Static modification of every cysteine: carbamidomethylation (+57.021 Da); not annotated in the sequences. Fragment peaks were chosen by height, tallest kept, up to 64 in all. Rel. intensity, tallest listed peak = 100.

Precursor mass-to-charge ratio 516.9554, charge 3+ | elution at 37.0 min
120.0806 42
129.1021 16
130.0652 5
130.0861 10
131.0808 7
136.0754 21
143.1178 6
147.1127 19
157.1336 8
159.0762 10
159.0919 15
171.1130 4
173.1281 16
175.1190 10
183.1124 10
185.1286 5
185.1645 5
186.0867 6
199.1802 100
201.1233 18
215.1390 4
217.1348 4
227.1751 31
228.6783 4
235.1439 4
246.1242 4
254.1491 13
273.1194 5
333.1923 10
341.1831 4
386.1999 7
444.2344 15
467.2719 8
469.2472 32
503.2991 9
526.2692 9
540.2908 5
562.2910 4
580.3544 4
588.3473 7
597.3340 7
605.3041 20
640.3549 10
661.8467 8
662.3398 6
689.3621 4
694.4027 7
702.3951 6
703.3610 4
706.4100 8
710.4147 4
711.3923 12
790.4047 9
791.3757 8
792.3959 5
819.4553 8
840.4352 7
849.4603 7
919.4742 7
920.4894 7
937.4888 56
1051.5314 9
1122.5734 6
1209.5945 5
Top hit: LILSANPEAHGLWK, 99%
Mods: none
Intensity explained: 64%
Bonds covered: 11 of 13
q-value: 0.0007
Interpreted peaks: {"a2+": 199.1802, "y8+": 937.4888, "y8++": 469.2472, "b2+": 227.1751, "y11++": 605.3041, "y1+": 147.1127, "LS internal": 201.1233, "LS-CO internal": 173.1281, "y1-H2O+": 129.1021, "imm W": 159.0919, "y6+": 711.3923, "SA internal": 159.0762, "y5+": 640.3549, "LS-H2O internal": 183.1124, "y2+": 333.1923, "y1-NH3+": 130.0861, "y9++": 526.2692, "y4+": 503.2991, "y9+": 1051.5314, "y12++": 661.8467, "SA-CO internal": 131.0808, "y7+": 840.4352, "LSAN internal": 386.1999, "y8-H2O+": 919.4742, "AN internal": 186.0867, "GL-CO internal": 143.1178, "y10+": 1122.5734, "SAN internal": 273.1194, "y11+": 1209.5945, "GL internal": 171.1130}

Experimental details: Digest: trypsin. Spectra were acquired by HCD fragmentation; the instrument was Q Exactive HF.